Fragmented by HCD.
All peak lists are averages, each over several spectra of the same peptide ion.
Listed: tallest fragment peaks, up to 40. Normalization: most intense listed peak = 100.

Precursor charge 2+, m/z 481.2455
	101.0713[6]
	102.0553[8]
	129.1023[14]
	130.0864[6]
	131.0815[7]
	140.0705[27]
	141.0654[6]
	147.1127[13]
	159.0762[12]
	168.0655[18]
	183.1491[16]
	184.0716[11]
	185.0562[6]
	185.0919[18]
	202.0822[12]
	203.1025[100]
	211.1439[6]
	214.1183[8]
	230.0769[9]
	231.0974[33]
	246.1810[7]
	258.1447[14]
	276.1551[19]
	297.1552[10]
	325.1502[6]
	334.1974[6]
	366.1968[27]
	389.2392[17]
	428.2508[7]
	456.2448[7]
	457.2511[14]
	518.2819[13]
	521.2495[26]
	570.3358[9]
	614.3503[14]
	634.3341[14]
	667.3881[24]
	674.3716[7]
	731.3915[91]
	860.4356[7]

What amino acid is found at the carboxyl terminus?
Lysine [K].

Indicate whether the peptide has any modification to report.
Nope.

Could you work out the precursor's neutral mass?
The m/z less the proton mass (1.00728), all multiplied by 2, is 960.476 Da.

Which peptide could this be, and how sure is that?
1) TEGGVEIEK	very strong, 99%

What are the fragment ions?
102.0553 [immonium E], 129.1023 [y1-H2O], 130.0864 [y1-NH3], 147.1127 [y1], 203.1025 [a2], 214.1183 [int GGV], 231.0974 [b2], 258.1447 [y2-H2O], 276.1551 [y2], 366.1968 [y7++], 389.2392 [y3], 518.2819 [y4], 674.3716 [y6], 731.3915 [y7], 860.4356 [y8]

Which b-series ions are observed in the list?
b2.